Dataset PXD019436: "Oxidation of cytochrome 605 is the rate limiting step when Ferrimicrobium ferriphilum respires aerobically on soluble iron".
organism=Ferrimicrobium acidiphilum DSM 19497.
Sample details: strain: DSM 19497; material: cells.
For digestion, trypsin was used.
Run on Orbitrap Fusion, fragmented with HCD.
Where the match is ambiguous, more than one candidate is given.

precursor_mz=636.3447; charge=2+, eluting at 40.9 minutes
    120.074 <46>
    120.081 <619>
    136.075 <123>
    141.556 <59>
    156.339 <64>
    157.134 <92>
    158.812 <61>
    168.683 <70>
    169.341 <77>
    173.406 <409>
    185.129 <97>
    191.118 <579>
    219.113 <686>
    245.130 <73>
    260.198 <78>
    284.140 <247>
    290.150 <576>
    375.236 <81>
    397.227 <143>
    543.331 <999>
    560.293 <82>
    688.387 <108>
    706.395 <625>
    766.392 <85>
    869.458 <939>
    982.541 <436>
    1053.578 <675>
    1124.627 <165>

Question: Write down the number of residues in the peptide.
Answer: Residues: 10.

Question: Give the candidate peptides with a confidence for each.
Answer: FAALYYPWIK (0.99)

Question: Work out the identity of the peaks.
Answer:
120.081	F immonium
136.075	Y immonium
157.134	int. AL-CO
185.129	int. AL
191.118	a2
219.113	b2
260.198	y2
284.140	int. PW
290.150	b3
397.227	int. PWI
543.331	y4
706.395	y5
869.458	y6
982.541	y7
1053.578	y8
1124.627	y9

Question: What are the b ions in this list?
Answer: b2 and b3.

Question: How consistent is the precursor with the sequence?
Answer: The calculated m/z equals 636.3448; accordingly, the error equals -0.1 ppm.

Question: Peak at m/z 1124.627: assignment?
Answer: The peak at m/z 1124.627 is the ion y9, which here means the last 9 residues (AALYYPWIK), charge 1+.

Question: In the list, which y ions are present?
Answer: y2, y4, y5, y6, y7, y8 and y9.